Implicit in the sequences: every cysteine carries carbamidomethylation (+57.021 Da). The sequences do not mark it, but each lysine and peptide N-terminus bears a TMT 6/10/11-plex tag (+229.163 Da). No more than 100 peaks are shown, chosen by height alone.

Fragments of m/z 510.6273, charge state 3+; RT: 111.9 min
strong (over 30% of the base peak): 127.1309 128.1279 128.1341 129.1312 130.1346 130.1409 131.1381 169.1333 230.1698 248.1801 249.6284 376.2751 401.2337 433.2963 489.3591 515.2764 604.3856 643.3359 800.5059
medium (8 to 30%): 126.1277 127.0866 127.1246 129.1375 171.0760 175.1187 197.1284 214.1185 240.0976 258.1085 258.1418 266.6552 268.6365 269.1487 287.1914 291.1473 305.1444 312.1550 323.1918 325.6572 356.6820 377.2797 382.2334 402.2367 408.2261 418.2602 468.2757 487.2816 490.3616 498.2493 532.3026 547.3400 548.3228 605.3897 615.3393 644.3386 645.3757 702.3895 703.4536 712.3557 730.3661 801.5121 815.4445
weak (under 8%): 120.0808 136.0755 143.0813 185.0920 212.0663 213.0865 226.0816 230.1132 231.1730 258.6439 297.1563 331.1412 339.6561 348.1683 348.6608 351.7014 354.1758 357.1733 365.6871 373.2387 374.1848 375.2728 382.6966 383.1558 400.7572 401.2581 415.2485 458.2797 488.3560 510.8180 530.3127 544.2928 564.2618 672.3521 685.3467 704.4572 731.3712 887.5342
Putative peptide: GNNQSPVDIK
Estimated confidence: 0.99
Runners-up: none found
Elemental formula: C60[13C]8H114N16[15N]2O21 | Calculated mass: 1528.8615 Da | Error: -0.9 ppm | Share of listed intensity explained: 66% | Backbone bonds with an ion: 9 of 9 | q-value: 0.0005 | Protein: Carbonic anhydrase 1 (CA1, P00915) | Measured neutral mass: 1528.860 Da | Peptide ends: one end was not made by the enzyme
Fragment assignments: 126.1277 reporter ion, 127.1246 reporter ion, 127.1309 reporter ion, 128.1279 reporter ion, 128.1341 reporter ion, 129.1312 reporter ion, 129.1375 reporter ion, 130.1346 reporter ion, 130.1409 reporter ion, 131.1381 reporter ion, 169.1333 internal PV-CO, 185.0920 internal SP, 197.1284 internal PV, 230.1698 intact tag, 231.1730 intact tag isotope, 287.1914 b1, 312.1550 internal PVD, 373.2387 a2, 376.2751 y1, 377.2797 y1 isotope, 400.7572 y5++, 401.2337 b2, 401.2581 y5++ isotope, 402.2367 b2 isotope, 487.2816 a3, 489.3591 y2, 490.3616 y2 isotope, 498.2493 b3-NH3, 515.2764 b3, 604.3856 y3, 605.3897 y3 isotope, 615.3393 a4, 643.3359 b4, 644.3386 b4 isotope, 703.4536 y4, 704.4572 y4 isotope, 712.3557 b5-H2O, 730.3661 b5, 731.3712 b5 isotope, 800.5059 y5, 801.5121 y5 isotope, 887.5342 y6

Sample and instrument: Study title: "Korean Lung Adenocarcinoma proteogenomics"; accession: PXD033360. Taxonomy: Homo sapiens. Recorded for this sample: material: lung tissue; clinical group: never-smoker lung adenocarcinoma without EGFR or ALK alteration; extract: tryptic peptides, high-pH reversed-phase fraction, global proteome; fraction: 12. Protease: trypsin. The measurements used Q Exactive as the mass spectrometer and HCD for fragmentation.